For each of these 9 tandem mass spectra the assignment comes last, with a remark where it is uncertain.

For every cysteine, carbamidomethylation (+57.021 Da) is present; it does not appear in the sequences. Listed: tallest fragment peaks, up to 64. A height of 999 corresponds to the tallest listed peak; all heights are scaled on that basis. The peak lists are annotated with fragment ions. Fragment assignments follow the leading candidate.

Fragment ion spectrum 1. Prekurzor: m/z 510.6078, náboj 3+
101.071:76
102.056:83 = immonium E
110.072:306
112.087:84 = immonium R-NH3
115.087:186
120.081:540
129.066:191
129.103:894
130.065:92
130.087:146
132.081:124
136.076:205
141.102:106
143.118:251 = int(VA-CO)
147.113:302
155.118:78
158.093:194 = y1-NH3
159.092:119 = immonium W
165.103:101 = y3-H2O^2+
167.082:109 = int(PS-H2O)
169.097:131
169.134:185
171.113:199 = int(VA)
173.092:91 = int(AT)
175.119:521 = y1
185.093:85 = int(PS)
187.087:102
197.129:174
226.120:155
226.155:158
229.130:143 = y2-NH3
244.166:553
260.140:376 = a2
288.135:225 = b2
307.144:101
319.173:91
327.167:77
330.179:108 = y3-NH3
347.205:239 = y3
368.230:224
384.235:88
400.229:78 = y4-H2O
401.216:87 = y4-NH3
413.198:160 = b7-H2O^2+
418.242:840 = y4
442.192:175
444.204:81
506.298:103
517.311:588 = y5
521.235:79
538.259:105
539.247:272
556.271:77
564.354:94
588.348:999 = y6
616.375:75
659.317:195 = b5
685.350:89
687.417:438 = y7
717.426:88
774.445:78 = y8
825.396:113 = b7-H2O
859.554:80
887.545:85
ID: TWKENPSVAVATAR
Estimated probability: 99%
Could also be: none found
Calculated monoisotopic mass: 1528.7998 Da

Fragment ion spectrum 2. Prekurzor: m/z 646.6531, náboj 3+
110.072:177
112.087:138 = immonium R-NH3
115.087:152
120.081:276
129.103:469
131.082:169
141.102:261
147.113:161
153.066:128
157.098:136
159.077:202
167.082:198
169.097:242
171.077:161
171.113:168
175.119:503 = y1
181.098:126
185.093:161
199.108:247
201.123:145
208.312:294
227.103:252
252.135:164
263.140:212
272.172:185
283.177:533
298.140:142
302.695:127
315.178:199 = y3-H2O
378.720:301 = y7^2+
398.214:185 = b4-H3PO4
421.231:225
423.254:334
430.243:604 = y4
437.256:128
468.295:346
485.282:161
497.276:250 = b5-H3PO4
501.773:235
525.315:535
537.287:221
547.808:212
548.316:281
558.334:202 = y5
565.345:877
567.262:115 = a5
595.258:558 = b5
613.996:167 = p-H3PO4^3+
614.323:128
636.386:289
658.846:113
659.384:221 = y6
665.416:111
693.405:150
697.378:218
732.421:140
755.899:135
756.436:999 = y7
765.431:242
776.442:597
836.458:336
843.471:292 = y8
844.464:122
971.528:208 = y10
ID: RTS[+79.9663]AVPSSTGASPTKPSAR
Estimated probability: 65%
Could also be: RT[+79.9663]SAVPSSTGASPTKPSAR (prob. 35%)

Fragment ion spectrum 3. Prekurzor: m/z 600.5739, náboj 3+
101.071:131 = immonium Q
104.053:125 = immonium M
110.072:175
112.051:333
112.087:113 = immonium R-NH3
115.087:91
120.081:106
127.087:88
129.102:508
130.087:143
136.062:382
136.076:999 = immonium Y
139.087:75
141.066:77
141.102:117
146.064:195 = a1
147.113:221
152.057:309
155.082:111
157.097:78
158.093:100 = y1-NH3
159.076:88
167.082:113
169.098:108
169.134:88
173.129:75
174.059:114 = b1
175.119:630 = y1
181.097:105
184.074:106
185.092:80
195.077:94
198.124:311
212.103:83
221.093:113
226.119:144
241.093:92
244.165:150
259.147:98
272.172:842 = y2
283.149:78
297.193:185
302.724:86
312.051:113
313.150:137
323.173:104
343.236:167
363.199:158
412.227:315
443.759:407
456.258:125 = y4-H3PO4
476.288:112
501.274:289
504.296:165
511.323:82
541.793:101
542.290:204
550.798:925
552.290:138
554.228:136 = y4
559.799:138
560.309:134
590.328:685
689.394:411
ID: [+42.0106]-MYGTGTGAQT[+79.9663]GVTT[+79.9663]PR
Estimated probability: 50%
Could also be: [+42.0106]-MYGTGTGAQT[+79.9663]GVT[+79.9663]TPR (prob. 30%); none of these (prob. 20%)

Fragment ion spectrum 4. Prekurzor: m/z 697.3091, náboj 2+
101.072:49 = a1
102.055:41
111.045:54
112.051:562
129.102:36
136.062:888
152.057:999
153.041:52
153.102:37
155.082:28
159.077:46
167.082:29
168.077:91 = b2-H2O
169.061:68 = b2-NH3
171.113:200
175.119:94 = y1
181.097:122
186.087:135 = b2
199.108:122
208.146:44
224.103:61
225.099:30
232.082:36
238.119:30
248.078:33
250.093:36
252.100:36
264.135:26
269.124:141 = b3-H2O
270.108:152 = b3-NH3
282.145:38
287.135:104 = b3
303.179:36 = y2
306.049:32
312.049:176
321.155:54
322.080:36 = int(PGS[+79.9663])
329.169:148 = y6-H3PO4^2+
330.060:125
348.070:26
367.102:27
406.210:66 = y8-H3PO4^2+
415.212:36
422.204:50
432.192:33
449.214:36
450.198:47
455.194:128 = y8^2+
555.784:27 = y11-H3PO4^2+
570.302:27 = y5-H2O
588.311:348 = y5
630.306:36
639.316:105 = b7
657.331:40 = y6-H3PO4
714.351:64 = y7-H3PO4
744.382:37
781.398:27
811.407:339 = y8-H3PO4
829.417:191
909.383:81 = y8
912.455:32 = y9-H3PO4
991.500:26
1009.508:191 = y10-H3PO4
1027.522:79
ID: QGTPTPGS[+79.9663]PSTQR
Estimated probability: 99%
Could also be: none found
Calculated monoisotopic mass: 1392.6035 Da

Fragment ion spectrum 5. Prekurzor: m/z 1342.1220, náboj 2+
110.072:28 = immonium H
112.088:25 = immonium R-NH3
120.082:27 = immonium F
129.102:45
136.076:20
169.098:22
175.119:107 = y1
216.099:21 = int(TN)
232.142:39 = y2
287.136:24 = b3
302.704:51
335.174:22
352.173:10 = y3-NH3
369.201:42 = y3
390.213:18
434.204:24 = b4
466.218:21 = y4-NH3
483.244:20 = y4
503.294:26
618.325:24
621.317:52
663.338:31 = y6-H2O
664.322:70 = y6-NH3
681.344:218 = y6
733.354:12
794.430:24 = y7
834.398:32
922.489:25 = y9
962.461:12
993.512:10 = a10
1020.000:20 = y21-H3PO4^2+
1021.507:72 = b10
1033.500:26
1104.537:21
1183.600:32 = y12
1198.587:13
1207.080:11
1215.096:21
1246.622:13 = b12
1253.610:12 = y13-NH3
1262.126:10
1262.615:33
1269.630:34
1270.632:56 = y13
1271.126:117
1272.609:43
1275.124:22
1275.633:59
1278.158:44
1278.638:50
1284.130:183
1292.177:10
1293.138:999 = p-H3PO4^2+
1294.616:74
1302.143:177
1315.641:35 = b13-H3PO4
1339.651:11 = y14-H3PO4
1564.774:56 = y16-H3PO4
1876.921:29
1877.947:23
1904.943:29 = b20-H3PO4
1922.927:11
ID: TANFLSGSSRPQS[+79.9663]SGGFGAIPTNHGR
Estimated probability: 98%
Could also be: none found
Calculated monoisotopic mass: 2682.2300 Da

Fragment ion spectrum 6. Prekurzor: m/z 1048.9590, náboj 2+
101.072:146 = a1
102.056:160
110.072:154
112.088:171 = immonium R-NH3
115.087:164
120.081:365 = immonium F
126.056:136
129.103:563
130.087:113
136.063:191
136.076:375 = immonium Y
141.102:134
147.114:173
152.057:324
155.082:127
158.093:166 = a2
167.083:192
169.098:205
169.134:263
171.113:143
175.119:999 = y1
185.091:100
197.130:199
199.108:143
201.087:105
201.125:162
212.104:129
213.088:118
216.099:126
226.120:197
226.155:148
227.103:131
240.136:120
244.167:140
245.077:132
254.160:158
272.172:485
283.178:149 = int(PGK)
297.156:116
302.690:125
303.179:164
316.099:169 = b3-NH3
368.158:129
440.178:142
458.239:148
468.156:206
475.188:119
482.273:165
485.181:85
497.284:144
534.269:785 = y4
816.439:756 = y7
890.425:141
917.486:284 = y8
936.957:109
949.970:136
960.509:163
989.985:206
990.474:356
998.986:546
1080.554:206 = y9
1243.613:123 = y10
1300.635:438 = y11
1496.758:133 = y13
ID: QGM[+15.9949]T[+79.9663]SPVGYYTPGKPFDR
Estimated probability: 70%
Could also be: QGM[+15.9949]TS[+79.9663]PVGYYTPGKPFDR (prob. 20%)

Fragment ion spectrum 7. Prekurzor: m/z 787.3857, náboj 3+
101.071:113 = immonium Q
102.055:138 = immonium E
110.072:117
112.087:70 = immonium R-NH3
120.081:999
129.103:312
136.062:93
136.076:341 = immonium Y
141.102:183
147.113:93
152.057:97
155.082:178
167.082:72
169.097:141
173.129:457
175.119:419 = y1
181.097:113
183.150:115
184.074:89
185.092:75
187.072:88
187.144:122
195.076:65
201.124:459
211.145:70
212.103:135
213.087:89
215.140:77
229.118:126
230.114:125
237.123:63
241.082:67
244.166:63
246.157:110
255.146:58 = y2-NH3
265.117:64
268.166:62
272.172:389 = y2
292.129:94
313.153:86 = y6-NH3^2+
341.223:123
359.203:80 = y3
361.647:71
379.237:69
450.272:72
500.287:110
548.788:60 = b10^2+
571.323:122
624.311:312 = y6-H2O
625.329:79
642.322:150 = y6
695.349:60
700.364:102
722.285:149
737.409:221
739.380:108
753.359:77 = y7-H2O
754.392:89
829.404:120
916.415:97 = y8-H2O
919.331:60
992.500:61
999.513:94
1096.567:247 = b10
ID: KSSIVS[+79.9663]ITTVTQTYEPADSPR
Estimated probability: 25%
Could also be: KSS[+79.9663]IVSITTVTQTYEPADSPR (prob. 15%); KS[+79.9663]SIVSITTVTQTYEPADSPR (prob. 15%); KSSIVSIT[+79.9663]TVTQTYEPADSPR (prob. 15%); none of these (prob. 30%)

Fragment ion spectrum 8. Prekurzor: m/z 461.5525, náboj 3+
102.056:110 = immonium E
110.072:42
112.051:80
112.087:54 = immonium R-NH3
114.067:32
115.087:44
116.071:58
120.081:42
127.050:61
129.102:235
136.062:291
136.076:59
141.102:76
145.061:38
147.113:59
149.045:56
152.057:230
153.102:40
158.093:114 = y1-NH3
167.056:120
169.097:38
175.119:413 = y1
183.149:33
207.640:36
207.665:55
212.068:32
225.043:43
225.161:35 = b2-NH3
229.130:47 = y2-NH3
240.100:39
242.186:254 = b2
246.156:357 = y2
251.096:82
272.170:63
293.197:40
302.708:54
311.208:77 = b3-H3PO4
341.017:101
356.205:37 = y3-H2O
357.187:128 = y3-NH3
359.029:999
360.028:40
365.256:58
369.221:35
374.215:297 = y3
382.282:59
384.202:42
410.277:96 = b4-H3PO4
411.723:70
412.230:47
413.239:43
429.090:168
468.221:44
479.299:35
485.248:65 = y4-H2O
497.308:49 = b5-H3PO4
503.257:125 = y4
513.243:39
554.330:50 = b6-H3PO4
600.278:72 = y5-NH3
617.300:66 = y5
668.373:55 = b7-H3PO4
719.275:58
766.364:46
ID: KLS[+79.9663]VSGNNEQAR
Estimated probability: 60%
Could also be: KLSVS[+79.9663]GNNEQAR (prob. 35%)

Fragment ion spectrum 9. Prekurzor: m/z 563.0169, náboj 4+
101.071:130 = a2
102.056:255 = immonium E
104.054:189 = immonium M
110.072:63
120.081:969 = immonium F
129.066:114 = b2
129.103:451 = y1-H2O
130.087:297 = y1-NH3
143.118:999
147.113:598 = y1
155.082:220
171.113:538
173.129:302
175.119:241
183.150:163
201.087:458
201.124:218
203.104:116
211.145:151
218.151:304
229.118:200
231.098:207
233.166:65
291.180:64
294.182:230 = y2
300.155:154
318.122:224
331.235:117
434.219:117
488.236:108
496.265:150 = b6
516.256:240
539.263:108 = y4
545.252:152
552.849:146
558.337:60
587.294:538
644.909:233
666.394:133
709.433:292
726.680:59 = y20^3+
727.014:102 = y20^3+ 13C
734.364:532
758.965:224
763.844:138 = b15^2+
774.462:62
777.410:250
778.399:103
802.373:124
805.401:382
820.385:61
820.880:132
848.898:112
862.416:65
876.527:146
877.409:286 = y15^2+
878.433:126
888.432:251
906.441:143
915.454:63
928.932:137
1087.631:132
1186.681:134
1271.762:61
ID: AGGRPGLGDEDREESALNMFK
Estimated probability: 90%
Could also be: none found
Calculated monoisotopic mass: 2248.0542 Da

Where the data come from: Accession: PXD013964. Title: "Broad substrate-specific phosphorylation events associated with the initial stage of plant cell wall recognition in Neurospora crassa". The biological material was derived from Neurospora crassa. Proteins were subjected to digestion with trypsin. The instrument used was Q Exactive.